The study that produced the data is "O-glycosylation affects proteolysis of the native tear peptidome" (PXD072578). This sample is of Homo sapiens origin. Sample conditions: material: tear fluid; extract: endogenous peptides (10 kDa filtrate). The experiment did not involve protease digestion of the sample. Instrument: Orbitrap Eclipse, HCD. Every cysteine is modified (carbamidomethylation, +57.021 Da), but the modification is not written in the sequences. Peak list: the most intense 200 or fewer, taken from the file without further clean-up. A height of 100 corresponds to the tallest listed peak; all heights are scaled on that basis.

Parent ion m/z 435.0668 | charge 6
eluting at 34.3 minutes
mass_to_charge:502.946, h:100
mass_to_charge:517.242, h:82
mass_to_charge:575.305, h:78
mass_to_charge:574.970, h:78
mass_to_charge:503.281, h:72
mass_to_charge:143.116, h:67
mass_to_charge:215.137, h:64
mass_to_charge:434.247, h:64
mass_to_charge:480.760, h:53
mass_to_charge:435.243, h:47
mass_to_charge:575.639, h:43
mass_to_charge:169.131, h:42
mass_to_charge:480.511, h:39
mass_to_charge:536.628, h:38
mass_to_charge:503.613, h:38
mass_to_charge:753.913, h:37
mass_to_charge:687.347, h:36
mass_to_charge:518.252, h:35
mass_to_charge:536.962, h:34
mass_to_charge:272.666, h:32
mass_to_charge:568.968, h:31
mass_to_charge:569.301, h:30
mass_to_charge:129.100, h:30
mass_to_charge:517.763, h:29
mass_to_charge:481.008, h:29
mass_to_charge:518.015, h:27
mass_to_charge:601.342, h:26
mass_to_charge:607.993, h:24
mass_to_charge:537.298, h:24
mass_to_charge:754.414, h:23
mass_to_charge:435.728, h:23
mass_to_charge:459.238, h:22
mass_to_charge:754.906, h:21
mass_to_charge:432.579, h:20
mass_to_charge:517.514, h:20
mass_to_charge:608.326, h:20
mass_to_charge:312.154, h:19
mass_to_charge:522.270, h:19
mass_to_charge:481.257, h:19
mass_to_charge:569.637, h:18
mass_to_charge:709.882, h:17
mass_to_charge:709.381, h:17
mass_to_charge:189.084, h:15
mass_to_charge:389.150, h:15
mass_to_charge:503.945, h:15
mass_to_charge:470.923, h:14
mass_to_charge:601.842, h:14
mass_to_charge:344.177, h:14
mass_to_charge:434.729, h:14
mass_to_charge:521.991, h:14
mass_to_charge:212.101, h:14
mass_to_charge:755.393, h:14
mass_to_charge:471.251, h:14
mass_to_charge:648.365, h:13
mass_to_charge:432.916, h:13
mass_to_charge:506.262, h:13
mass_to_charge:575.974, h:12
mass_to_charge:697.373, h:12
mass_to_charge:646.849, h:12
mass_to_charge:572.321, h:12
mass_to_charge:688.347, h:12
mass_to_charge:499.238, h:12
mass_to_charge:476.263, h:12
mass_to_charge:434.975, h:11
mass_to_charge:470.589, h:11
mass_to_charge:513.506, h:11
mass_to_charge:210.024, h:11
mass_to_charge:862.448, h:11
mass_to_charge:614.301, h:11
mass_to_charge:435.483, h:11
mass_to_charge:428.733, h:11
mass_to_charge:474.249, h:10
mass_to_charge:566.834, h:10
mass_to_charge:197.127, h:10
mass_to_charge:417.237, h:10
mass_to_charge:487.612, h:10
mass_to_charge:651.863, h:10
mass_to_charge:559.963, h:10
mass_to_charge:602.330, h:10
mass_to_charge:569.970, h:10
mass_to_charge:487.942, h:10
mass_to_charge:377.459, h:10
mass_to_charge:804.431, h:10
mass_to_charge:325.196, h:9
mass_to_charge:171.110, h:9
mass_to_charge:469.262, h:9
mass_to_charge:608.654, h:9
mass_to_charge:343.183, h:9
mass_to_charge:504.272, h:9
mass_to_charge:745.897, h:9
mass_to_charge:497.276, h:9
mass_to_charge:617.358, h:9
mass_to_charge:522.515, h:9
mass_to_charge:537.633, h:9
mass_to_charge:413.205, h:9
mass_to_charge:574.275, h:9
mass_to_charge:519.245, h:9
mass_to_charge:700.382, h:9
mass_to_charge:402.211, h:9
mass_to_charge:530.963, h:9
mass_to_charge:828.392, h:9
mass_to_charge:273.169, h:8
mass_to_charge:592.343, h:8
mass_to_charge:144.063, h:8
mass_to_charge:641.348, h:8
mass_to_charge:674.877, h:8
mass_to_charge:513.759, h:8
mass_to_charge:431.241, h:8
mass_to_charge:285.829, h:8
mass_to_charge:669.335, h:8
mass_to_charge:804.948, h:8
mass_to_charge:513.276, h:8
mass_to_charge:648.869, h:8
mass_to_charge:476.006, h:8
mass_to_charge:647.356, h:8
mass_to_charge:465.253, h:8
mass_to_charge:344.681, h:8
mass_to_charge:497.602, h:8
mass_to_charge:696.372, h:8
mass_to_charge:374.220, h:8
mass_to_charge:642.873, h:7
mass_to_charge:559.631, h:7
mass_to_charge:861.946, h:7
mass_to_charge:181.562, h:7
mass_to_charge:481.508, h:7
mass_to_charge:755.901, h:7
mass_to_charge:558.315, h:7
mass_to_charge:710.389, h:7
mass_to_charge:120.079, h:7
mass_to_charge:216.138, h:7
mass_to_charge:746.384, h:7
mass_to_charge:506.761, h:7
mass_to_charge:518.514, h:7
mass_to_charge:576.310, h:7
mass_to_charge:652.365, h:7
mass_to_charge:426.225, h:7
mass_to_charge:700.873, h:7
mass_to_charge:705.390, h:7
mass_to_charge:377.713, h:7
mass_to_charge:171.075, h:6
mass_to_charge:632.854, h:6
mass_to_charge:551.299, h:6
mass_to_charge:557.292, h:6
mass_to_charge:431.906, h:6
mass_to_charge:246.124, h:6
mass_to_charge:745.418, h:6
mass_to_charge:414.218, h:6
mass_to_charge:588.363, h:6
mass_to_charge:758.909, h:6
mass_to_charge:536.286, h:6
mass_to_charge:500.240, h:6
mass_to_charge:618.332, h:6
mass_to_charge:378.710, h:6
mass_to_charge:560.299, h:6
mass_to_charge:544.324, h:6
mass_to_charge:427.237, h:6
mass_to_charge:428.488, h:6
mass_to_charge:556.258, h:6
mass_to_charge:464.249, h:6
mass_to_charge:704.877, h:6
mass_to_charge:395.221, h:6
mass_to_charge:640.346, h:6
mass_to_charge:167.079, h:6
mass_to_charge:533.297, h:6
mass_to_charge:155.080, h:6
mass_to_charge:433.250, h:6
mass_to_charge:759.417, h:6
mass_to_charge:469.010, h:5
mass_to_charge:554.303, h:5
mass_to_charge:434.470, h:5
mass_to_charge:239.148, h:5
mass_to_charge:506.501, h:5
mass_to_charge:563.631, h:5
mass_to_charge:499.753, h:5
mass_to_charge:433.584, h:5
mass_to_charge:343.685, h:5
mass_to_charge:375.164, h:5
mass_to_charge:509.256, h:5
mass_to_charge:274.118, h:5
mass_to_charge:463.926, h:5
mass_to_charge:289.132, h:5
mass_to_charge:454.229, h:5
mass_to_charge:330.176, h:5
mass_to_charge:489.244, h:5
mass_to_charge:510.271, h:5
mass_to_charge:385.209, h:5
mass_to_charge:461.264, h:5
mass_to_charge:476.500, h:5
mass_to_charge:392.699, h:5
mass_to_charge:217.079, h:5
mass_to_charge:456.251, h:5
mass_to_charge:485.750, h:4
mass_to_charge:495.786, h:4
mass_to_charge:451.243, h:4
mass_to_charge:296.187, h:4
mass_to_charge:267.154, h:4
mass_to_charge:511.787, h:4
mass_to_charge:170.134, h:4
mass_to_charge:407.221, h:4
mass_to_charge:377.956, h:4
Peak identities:
143.116,a2
171.110,b2
197.127,y2-H2O
215.137,y2
216.138,y2 isotope
312.154,internal DPV
344.177,b6++
344.681,b6++ isotope
375.164,y3
389.150,internal CLD
392.699,b7++
431.241,a4
432.579,y11+++
432.916,y11+++ isotope
433.250,y11+++ 2nd isotope
433.584,y11+++ 3rd isotope
459.238,b4
470.589,y12+++
470.923,y12+++ isotope
499.753,b9++
502.946,y13+++
503.281,y13+++ isotope
503.613,y13+++ 2nd isotope
503.945,y13+++ 3rd isotope
517.242,internal KCLD
536.628,y14+++
536.962,y14+++ isotope
537.298,y14+++ 2nd isotope
537.633,y14+++ 3rd isotope
544.324,a5
554.303,b5-H2O
572.321,b5
574.970,y15+++
575.305,y15+++ isotope
575.639,y15+++ 2nd isotope
575.974,y15+++ 3rd isotope
607.993,y16+++
608.326,y16+++ isotope
640.346,y17+++
648.365,y11++
648.869,y11++ isotope
669.335,b6-H2O
687.347,b6
688.347,b6 isotope
696.372,y12-H2O++
705.390,y12++
753.913,y13++
754.414,y13++ isotope
804.431,y14++
861.946,y15++
862.448,y15++ isotope
Candidate peptides: {"GIKCLDPVDTPNPTRRKPGKCPV": 0.99}
PTMs: only the fixed ones | Elemental formula: C111H189N35O33S2 | Intensity explained: 42% | Bond coverage: 12 of 22 | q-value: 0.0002 | Residues the ladder does not order: G1-I2, K3-C4, P13-K20, P22-V23